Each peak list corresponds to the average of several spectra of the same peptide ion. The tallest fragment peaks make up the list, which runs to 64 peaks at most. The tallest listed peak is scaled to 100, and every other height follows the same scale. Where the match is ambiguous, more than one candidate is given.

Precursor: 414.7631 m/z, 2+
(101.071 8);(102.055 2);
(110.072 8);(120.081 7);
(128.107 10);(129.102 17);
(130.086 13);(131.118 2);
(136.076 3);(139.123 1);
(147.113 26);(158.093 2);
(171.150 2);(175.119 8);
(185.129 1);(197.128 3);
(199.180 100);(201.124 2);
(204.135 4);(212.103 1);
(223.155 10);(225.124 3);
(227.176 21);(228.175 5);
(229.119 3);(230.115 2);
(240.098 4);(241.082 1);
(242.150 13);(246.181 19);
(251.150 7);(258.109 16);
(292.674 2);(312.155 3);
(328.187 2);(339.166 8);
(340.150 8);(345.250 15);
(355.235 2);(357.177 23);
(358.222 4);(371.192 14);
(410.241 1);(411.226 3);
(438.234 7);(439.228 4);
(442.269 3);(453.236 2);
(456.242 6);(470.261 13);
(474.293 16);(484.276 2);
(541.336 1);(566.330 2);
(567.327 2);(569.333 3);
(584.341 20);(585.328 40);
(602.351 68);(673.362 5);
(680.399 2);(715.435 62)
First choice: ILQEVVK
Confidence in the match: confident, 99%
Theoretical neutral mass: 827.5117 Da | Order not fixed by the main ion series: none
Ion assignments:
(101.071 8) Q immonium;(102.055 2) E immonium;
(110.072 8) ?;(120.081 7) ?;
(128.107 10) ?;(129.102 17) y(1)-H2O;
(130.086 13) y(1)-NH3;(131.118 2) ?;
(136.076 3) ?;(139.123 1) ?;
(147.113 26) y(1);(158.093 2) ?;
(171.150 2) ?;(175.119 8) ?;
(185.129 1) ?;(197.128 3) ?;
(199.180 100) a(2);(201.124 2) internal EV-CO;
(204.135 4) ?;(212.103 1) ?;
(223.155 10) ?;(225.124 3) ?;
(227.176 21) b(2);(228.175 5) y(2)-H2O;
(229.119 3) internal EV;(230.115 2) internal QE-CO;
(240.098 4) internal QE-H2O;(241.082 1) ?;
(242.150 13) internal LQ;(246.181 19) y(2);
(251.150 7) ?;(258.109 16) internal QE;
(292.674 2) y(5)-H2O 2+;(312.155 3) ?;
(328.187 2) internal EVV;(339.166 8) internal QEV-H2O;
(340.150 8) ?;(345.250 15) y(3);
(355.235 2) b(3);(357.177 23) internal QEV;
(358.222 4) y(6) 2+;(371.192 14) internal LQE;
(410.241 1) ?;(411.226 3) ?;
(438.234 7) ?;(439.228 4) ?;
(442.269 3) ?;(453.236 2) ?;
(456.242 6) internal QEVV;(470.261 13) internal LQEV;
(474.293 16) y(4);(484.276 2) b(4);
(541.336 1) ?;(566.330 2) ?;
(567.327 2) ?;(569.333 3) ?;
(584.341 20) y(5)-H2O;(585.328 40) y(5)-NH3;
(602.351 68) y(5);(673.362 5) ?;
(680.399 2) ?;(715.435 62) y(6)

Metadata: Species sampled: Escherichia coli. Ion dissociation was performed by HCD.